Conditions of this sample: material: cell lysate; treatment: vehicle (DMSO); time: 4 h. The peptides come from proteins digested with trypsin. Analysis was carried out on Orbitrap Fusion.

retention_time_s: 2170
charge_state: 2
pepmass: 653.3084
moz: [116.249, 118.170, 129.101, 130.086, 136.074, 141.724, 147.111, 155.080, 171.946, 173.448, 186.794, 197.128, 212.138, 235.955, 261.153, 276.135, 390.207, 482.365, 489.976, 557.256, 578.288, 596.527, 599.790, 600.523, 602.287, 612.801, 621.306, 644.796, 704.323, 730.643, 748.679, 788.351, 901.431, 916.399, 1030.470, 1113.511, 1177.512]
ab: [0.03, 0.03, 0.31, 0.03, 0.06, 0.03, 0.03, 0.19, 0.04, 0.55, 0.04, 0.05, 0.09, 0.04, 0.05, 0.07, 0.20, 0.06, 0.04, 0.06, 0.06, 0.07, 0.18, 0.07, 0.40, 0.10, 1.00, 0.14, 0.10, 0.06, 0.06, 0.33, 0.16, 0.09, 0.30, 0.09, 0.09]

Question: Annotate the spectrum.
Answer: b2-CH4SO (212.138) | b2 (276.135) | y4 (390.207) | y6 (602.287) | p-CH4SO++ (621.306) | p-NH3++ (644.796) | b6 (704.323) | y8 (788.351) | y9 (901.431) | b8 (916.399) | y10 (1030.470) | y11-CH4SO (1113.511) | y11 (1177.512)

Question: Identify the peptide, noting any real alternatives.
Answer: KM(+15.99)ELGEPDASGR
How sure: confident, 99%